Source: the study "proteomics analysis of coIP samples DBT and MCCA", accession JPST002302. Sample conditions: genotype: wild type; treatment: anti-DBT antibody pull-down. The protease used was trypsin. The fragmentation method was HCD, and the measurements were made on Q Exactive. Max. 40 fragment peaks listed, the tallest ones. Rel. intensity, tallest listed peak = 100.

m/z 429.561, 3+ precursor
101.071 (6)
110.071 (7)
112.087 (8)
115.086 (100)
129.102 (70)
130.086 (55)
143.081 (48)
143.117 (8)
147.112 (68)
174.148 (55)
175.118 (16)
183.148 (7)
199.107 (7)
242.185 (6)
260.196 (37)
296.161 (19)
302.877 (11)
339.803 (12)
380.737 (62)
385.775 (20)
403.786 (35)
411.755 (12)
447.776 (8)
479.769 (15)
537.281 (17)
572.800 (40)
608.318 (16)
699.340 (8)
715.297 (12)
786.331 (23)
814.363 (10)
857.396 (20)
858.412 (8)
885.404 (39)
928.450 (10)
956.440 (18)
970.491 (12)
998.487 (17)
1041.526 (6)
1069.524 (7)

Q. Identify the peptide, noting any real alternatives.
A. AAADQDREAVLK
Confidence in the match: near certain, 99%

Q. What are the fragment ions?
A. a2 115.09 | y1-H2O 129.10 | y1 147.11 | y1-NH3 130.09 | b2 143.08 | y10^2 572.80 | y2 260.20 | y9^2 537.28 | y11^2 608.32 | y8^2 479.77 | imm(R-NH3) 112.09 | y2-H2O 242.19 | imm(Q) 101.07

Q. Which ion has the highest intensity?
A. You are looking at a2 at m/z 115.086, which corresponds to the first 2 residues (AA), charge 1+, minus CO.

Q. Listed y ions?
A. y1, y2, y8, y9, y10 and y11.

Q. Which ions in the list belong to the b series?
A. b2.

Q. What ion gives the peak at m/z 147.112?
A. Ion: y1. m/z: 147.112. Corresponds to the last residue (K), charge 1+.